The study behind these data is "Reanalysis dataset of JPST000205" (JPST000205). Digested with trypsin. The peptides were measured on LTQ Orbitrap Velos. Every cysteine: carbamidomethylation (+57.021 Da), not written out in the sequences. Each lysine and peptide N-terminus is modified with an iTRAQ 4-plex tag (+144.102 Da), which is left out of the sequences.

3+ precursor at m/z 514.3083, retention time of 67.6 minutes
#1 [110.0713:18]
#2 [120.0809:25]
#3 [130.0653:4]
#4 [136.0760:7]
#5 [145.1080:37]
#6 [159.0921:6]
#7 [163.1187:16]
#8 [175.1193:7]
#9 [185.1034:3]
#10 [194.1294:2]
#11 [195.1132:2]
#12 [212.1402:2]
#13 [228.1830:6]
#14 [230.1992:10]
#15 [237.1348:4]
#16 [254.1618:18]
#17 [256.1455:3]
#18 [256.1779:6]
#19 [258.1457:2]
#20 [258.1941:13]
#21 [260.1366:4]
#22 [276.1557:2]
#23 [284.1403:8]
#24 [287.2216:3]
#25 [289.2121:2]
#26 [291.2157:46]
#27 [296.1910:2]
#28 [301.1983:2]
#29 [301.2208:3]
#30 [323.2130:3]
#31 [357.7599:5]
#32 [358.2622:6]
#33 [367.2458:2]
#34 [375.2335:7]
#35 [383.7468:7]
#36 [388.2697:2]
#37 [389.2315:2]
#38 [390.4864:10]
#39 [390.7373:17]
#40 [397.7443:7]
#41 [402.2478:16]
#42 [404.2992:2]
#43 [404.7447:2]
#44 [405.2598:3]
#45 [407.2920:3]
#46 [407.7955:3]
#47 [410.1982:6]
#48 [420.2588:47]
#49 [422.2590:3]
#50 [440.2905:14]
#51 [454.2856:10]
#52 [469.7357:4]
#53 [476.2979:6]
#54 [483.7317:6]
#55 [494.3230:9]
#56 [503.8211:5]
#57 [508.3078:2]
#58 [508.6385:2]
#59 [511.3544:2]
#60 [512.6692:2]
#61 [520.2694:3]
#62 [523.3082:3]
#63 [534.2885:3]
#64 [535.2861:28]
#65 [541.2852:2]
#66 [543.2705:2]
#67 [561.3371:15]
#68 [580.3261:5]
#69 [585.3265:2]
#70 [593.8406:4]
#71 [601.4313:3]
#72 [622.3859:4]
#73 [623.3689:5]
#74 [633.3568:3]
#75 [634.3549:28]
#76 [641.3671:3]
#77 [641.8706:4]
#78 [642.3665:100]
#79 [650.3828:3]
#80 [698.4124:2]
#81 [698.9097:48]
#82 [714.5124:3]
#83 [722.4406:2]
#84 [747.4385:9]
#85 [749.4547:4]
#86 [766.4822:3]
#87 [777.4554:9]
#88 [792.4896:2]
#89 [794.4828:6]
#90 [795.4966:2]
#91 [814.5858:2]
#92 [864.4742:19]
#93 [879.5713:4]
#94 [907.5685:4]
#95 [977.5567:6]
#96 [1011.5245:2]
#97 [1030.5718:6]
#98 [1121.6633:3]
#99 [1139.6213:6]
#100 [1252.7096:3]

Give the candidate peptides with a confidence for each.
#1 LPRPWIVDEK [very high]

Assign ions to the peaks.
intact tag 145.1080
Imm-W 159.0921
a1 230.1992
internal-PR 254.1618
internal-PW-CO 256.1455
b3++ 256.1779
b1 258.1941
internal-PW 284.1403
y1 291.2157
b4-NH3++ 296.1910
b5-NH3++ 389.2315
b5++ 397.7443
y2-H2O 402.2478
y2 420.2588
b6++ 454.2856
b3-NH3 494.3230
b7++ 503.8211
prec-H2O+++ 508.3078
prec-NH3+++ 508.6385
b3 511.3544
y3 535.2861
b8++ 561.3371
y8-NH3++ 585.3265
y8++ 593.8406
y9-H2O++ 633.3568
y4 634.3549
y9++ 642.3665
internal-PRPWI 650.3828
y5 747.4385
internal-PRPWIV 749.4547
a5 766.4822
b5-NH3 777.4554
b5 794.4828
b5 iso1 795.4966
a6 879.5713
b6 907.5685
y7 1030.5718
b8 1121.6633

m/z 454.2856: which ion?
m/z: 454.2856 | Ion: b6++ | Description: the first 6 residues (LPRPWI), charge 2+

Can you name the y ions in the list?
y1, y2, y3, y4, y5, y7, y8 and y9.

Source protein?
E3 ubiquitin-protein ligase MIB1 (MIB1, Q86YT6), residues 619 to 628.

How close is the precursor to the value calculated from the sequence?
A theoretical m/z of 514.3078 puts the error at +0.9 ppm.